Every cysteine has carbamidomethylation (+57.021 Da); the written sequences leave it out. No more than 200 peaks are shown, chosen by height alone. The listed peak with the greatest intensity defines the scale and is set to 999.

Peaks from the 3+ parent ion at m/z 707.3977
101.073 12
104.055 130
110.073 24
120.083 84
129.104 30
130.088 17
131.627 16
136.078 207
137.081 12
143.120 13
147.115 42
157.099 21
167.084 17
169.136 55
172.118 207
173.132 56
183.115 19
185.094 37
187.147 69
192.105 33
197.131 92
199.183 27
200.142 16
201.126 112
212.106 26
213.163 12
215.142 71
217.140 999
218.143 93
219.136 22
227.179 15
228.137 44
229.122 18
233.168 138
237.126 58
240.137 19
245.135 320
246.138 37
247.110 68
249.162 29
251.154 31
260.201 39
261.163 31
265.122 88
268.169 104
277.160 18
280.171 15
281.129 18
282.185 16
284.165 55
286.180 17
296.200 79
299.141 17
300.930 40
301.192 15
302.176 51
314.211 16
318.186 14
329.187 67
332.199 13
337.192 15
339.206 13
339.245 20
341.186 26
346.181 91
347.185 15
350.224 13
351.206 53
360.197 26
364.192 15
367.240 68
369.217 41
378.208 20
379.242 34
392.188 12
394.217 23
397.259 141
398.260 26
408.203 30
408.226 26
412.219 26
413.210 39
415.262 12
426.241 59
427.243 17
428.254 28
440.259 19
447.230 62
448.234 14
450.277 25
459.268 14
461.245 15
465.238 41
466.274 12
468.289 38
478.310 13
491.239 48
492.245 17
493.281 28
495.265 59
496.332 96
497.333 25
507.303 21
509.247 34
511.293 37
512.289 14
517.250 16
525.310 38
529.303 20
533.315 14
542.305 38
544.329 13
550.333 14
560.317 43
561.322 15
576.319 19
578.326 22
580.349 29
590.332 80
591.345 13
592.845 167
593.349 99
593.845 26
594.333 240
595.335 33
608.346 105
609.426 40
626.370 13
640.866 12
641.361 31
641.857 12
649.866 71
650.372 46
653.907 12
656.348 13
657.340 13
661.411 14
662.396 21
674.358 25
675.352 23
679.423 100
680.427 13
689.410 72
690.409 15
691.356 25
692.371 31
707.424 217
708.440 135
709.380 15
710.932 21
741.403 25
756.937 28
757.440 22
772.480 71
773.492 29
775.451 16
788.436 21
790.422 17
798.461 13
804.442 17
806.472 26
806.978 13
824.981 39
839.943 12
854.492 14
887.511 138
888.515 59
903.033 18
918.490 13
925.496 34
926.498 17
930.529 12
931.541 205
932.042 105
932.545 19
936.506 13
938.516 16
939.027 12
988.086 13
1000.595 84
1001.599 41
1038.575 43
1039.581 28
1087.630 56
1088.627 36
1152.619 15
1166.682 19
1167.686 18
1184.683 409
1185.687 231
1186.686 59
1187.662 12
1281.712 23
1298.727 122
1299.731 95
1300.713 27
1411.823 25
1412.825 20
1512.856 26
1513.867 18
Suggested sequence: MIYTVTLNPSIDYIVHLK [secure]
PTMs: none; Calculated mass: 2119.1387 Da; Mass error: +15.3 ppm; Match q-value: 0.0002; Protein match: Tagatose-6-phosphate kinase (pfkB, A0A7Z8CY49); Residues: 1-18; Species: Carnobacterium divergens; Residues the ladder does not order: M1-I2, Y13-I14
Marked peaks:
  147.115 y1
  260.201 y2
  397.259 y3
  496.332 y4
  772.480 y6
  887.511 y7
  1000.595 y8
  1087.630 y9
  1184.683 y10
  592.845 y10^2
  1298.727 y11
  649.866 y11^2
  1411.823 y12
  1512.856 y13
  756.937 y13^2
  806.472 y14^2
  938.516 y16^2
  245.135 b2
  408.203 b3
  509.247 b4
  936.506 b8
  129.104 y1-H2O
  130.088 y1-NH3
  1166.682 y10-H2O
  1281.712 y11-NH3
  640.866 y11-H2O^2
  641.361 y11-NH3^2
  491.239 b4-H2O
  691.356 b6-H2O
  804.442 b7-H2O
  918.490 b8-H2O
  217.140 a2
  157.099 int(PS-CO)
  167.084 int(PS-H2O)
  173.132 int(TV-CO)
  183.115 int(TV-H2O)
  185.094 int(PS)
  187.147 int(TL-CO)
  197.131 int(TL-H2O)
  200.142 int(LN-CO)
  201.126 int(TV)
  212.106 int(NP)
  213.163 int(IV)
  215.142 int(TL)
  228.137 int(LN)
  229.122 int(ID)
  237.126 int(YT-CO)
  247.110 int(YT-H2O)
  249.162 int(IY-CO)
  251.154 int(HL)
  265.122 int(YT)
  277.160 int(IY)
  281.129 int(NPS-H2O)
  284.165 int(TVT-H2O)
  296.200 int(VTL-H2O)
  299.141 int(NPS)
  302.176 int(TVT)
  314.211 int(VTL)
  329.187 int(TLN)
  346.181 int(YTV-H2O)
  350.224 int(IVH)
  360.197 int(IYT-H2O)
  364.192 int(YTV)
  378.208 int(IYT)
  392.188 int(IDY)
  413.210 int(PSID)
  415.262 int(TVTL)
  426.241 int(TLNP)
  428.254 int(VTLN)
  465.238 int(YTVT)
  104.055 Imm-M
  110.073 Imm-H
  136.078 Imm-Y
  137.081 Imm-Y isotope
  218.143 a2 isotope
  246.138 b2 isotope
  347.185 int(YTV-H2O) isotope
  398.260 y3 isotope
  427.243 int(TLNP) isotope
  492.245 b4-H2O isotope
  497.333 y4 isotope
  593.349 y10^2 isotope
  593.845 y10^2 2nd isotope
  641.857 y11-NH3^2 isotope
  650.372 y11^2 isotope
  757.440 y13^2 isotope
  806.978 y14^2 isotope
  888.515 y7 isotope
  1001.599 y8 isotope
  1088.627 y9 isotope
  1167.686 y10-H2O isotope
  1185.687 y10 isotope
  1186.686 y10 2nd isotope
  1299.731 y11 isotope
  1412.825 y12 isotope
  1513.867 y13 isotope

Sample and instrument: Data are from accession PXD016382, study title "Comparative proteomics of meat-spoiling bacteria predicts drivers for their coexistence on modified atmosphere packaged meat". Sample details: material: bacterial cells; medium: meat simulation medium; time: exponential growth phase. Protein cleavage by trypsin. Recorded with HCD fragmentation (instrument: Q Exactive HF-X).